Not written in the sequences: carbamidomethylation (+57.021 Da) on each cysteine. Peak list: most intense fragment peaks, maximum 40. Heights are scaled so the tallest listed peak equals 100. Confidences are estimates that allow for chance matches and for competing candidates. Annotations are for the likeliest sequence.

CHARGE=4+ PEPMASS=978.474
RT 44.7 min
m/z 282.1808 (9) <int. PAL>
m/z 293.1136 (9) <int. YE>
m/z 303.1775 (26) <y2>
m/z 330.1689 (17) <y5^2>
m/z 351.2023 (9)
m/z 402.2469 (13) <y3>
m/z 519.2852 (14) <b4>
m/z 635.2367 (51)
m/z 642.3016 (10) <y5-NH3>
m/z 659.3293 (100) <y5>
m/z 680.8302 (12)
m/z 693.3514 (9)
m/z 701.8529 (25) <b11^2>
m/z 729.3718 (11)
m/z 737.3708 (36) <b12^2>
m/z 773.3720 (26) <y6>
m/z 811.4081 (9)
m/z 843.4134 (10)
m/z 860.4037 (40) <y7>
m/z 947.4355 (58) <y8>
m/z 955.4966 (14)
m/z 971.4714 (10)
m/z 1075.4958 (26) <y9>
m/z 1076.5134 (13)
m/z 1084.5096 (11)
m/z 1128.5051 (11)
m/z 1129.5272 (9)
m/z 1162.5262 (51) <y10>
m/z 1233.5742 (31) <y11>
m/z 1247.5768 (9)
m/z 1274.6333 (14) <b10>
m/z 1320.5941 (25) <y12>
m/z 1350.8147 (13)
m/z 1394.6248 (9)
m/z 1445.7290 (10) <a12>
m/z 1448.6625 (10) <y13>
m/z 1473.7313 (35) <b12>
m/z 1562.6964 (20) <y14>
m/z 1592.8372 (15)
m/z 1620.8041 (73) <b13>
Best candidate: LLYEIQNRDEQAFPALSSSSVNQSASQSSNPCVQR - almost certain
Mods: only the fixed ones; Theoretical neutral mass: 3909.8552 Da; Intensity explained: 75%; Bonds covered: 17 of 34; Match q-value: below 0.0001; Organism: Homo sapiens; Measured neutral mass: 3909.867 Da; Residues whose order the peaks leave open: L1-E4, I5-E10, P14-V21, P31-C32, Q34-R35

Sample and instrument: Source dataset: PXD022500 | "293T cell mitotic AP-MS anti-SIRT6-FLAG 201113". The specimen is from Homo sapiens. Digestion: trypsin. MS2 spectra: HCD, acquired on Q Exactive HF.